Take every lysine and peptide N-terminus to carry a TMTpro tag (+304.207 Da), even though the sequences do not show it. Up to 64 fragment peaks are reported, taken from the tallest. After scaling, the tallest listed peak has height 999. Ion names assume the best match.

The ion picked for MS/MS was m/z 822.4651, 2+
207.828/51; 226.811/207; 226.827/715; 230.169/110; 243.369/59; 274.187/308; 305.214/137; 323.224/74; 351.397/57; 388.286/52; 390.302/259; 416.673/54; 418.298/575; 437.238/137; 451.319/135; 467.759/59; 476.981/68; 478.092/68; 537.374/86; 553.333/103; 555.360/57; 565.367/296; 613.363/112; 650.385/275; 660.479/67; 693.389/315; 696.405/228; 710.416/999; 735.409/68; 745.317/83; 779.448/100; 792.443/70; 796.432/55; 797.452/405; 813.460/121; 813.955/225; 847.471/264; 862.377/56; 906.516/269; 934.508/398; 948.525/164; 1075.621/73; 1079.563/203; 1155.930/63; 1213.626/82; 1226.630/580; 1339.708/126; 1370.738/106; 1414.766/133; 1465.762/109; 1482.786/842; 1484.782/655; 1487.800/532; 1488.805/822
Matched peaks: y_2 274.187, y_5 613.363, y_6 710.416, y_7 847.471, y_8 948.525, y_9 1079.563, y_10 1226.630, b_1 418.298, b_2 565.367, b_3 696.405, b_4 797.452, b_5 934.508, b_5++ 467.759, b_9 1370.738, b_10++ 735.409, y_6-NH3 693.389, b_4-H2O 779.448, a_1 390.302, a_2 537.374, a_5 906.516, precursor-H2O++ 813.460, precursor-NH3++ 813.955, internal PPLE 437.238, cleaved tag 305.214
Possible sequences:
* LFMTHPPLEVR (0.99)
Modified residues: only the fixed ones; Chemical formula: C70[13C]7H123N17[15N]2O18S; Monoisotopic mass: 1642.9190 Da; Precursor mass error: -2.0 ppm; Matched intensity: 52%; Bond coverage: 8 of 10; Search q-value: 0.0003; Protein's organism: Bdellovibrio bacteriovorus; Residues whose order the peaks leave open: P7-E9

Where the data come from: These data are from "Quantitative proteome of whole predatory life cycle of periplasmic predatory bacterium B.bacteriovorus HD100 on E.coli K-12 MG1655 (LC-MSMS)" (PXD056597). Sample origin: Bdellovibrio bacteriovorus HD100. Sample details: strain: HD100 and K-12 MG1655; material: cell pellet; genotype: wild type; medium: Ca/HEPES buffer. Protein cleavage by trypsin. The instrument used was Orbitrap Fusion Lumos.